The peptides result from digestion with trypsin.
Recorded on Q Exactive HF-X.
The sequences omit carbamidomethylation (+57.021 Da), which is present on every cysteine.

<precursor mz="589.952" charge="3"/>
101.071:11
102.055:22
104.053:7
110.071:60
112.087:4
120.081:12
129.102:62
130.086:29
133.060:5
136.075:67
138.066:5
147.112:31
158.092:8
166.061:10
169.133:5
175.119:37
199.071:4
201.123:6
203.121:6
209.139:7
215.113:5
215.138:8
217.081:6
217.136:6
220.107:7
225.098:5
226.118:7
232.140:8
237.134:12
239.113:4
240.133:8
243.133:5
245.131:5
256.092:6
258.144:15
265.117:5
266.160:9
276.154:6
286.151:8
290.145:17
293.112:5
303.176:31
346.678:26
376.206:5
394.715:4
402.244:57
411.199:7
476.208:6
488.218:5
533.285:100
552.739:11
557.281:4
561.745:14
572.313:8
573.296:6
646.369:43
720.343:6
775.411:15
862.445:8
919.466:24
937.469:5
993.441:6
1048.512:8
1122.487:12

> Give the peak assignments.
175.119,y1 +R
232.140,y2 +G
303.176,y3 +A
402.244,y4 +V
533.285,y5 +M
646.369,y6 +I
775.411,y7 +E
862.445,y8 +S
919.466,y9 +G
1048.512,y10 +E
266.160,b2 +HK
557.281,b4 +QY
720.343,b5 +Y
993.441,b8 +EGS
1122.487,b9 +E
561.745,b9++
158.092,y1-NH3
215.113,y2-NH3
286.151,y3-NH3
376.206,b3-H2O
488.218,b8-H2O++
552.739,b9-H2O++
199.071,internal-SE-H2O
215.138,internal-EI-CO
217.081,internal-SE
217.136,internal-IM-CO
243.133,internal-EI
245.131,internal-IM
265.117,internal-YE-CO
293.112,internal-YE
101.071,imm(Q)
102.055,imm(E)
104.053,imm(M)
110.071,imm(H)
112.087,imm(R-NH3)
136.075,imm(Y)

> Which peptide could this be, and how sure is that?
  HKQYYEGSEIMVAGR	99%

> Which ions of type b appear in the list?
b2, b4, b5, b8 and b9.